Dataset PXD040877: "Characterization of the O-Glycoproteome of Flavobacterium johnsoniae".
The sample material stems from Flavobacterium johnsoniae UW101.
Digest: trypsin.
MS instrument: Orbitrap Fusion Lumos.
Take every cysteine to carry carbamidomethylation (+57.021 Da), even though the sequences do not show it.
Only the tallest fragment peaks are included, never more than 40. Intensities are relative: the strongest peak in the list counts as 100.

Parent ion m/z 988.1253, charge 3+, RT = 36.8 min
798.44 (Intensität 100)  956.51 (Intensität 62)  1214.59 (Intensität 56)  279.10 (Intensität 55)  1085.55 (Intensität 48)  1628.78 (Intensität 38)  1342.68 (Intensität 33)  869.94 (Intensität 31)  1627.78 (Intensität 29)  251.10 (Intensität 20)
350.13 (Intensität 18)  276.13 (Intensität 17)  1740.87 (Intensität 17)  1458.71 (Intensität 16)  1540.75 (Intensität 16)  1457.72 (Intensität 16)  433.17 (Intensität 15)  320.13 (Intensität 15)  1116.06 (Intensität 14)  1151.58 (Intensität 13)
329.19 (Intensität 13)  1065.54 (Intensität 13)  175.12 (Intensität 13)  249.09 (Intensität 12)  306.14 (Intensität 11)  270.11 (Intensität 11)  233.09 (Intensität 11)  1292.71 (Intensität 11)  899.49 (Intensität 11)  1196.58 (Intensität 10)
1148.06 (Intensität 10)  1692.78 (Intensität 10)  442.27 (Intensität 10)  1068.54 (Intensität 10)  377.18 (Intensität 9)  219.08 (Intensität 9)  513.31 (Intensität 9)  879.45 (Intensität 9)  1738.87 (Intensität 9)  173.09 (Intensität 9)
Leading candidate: YDATM[Oxidation]ATGFALLSM[Oxidation]DKEEGTPSTALGPR [0.99]
Mods: oxidation on M5 and oxidation on M14
Precursor mass error: -6.6 ppm
Share of listed intensity explained: 82%
Bonds covered: 13 of 27
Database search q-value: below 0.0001
Taxon: Flavobacterium johnsoniae
Residues whose order the peaks leave open: Y1-D2, T4-M14, P21-T23, G26-P27
Peak assignments: {"y8": 798.44, "y10": 956.51, "y12": 1214.59, "b2": 279.10, "y11": 1085.55, "y16-CH4SO M+1": 1628.78, "y13": 1342.68, "y16-CH4SO": 1627.78, "a2": 251.10, "b3": 350.13, "GFA internal": 276.13, "y17-CH4SO": 1740.87, "y14 M+1": 1458.71, "y15-CH4SO": 1540.75, "y14": 1457.72, "b4-H2O": 433.17, "ATM[Oxidation] internal": 320.13, "y3": 329.19, "y1": 175.12, "TM[Oxidation] internal": 249.09, "TGF internal": 306.14, "y9": 899.49, "y12-H2O": 1196.58, "y4": 442.27, "ATGF internal": 377.18, "M[Oxidation]A internal": 219.08, "y5": 513.31, "AT internal": 173.09}